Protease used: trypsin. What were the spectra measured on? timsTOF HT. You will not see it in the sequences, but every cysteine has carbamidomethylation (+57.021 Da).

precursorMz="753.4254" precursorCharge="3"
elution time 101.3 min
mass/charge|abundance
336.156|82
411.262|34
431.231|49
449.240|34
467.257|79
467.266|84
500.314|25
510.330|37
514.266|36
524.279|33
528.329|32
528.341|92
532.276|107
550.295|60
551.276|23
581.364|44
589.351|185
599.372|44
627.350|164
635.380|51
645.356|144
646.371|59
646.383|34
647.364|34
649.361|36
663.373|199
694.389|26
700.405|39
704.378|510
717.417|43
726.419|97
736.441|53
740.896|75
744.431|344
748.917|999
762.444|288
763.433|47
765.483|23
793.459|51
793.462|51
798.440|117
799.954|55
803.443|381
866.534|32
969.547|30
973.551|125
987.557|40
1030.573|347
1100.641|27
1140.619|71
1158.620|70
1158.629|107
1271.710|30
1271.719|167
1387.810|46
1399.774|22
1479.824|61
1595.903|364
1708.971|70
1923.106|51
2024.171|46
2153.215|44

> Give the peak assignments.
336.156 is b_3+; 411.262 is int TLVP; 431.231 is b_4-H2O+; 449.240 is b_4+; 532.276 is b_5-H2O+; 550.295 is b_5+; 589.351 is y_5+; 627.350 is y_12-H2O++; 635.380 is a_6+; 645.356 is b_6-H2O+; 663.373 is b_6+; 704.378 is y_6+; 744.431 is b_7-H2O+; 748.917 is y_14++; 762.444 is b_7+; 798.440 is y_15++; 803.443 is y_7+; 969.547 is b_9-H2O+; 973.551 is y_9+; 987.557 is b_9+; 1030.573 is y_10+; 1100.641 is b_10+; 1140.619 is y_11-H2O+; 1158.629 is y_11+; 1271.710 is y_12+; 1399.774 is y_13+; 1479.824 is y_14-NH3+; 1595.903 is y_15+; 1708.971 is y_16+; 1923.106 is y_18+; 2024.171 is y_19+

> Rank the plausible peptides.
AYTLTLVPQLQGGLVDGMILR
How sure: confident

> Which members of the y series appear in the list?
y5, y6, y7, y9, y10, y11, y12, y13, y14, y15, y16, y18 and y19.

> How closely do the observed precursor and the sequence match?
The computed m/z is 753.4241; the error is therefore +1.7 ppm.